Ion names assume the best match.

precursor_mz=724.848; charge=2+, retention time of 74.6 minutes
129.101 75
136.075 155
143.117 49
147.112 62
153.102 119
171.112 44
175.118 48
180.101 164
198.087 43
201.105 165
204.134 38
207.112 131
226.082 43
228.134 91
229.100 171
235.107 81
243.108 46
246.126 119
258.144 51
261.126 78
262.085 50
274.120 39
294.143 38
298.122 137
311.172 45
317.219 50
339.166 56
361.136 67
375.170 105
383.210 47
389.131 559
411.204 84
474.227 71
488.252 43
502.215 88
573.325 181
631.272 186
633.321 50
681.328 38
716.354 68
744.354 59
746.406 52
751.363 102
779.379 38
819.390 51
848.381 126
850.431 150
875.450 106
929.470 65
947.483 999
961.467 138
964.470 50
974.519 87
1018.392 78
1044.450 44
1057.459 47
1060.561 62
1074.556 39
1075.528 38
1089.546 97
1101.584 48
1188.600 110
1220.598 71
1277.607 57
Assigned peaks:
| m/z | ion |
|---|---|
| 947.48 | y9 |
| 389.13 | b3 |
| 631.27 | int PPSYAD |
| 229.10 | b2 |
| 201.11 | a2 |
| 136.08 | imm(Y) |
| 850.43 | y8 |
| 207.11 | int YA-CO |
| 246.13 | int C[Carbamidomethyl]I-CO |
| 502.22 | b4 |
| 235.11 | int YA |
| 129.10 | y1-H2O |
| 1220.60 | y11 |
| 361.14 | a3 |
| 929.47 | y9-H2O |
| 1060.56 | y10 |
| 147.11 | y1 |
| 317.22 | y3 |
| 143.12 | int LG-CO |
| 171.11 | int LG |
| 274.12 | int C[Carbamidomethyl]I |
| 204.13 | y2 |
Matches:
#1 PMC[Carbamidomethyl]IPPSYADLGK (near certain)
Modifications: carbamidomethylation on C3; Formula: C64H101N15O19S2; Theoretical neutral mass: 1447.6840 Da; Matched intensity: 53%; Bond coverage: 7 of 12; Protein: Non-selective voltage-gated ion channel VDAC2 (VDAC2, P45880); Position in protein: 11-23; Precursor neutral mass: 1447.681 Da; Residues whose order the peaks leave open: P1-M2, P6-D10

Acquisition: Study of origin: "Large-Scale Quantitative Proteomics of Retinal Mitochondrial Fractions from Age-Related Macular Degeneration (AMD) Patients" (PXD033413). Sample: Homo sapiens. Proteolytic enzyme: trypsin. Data were collected on Orbitrap Fusion Lumos.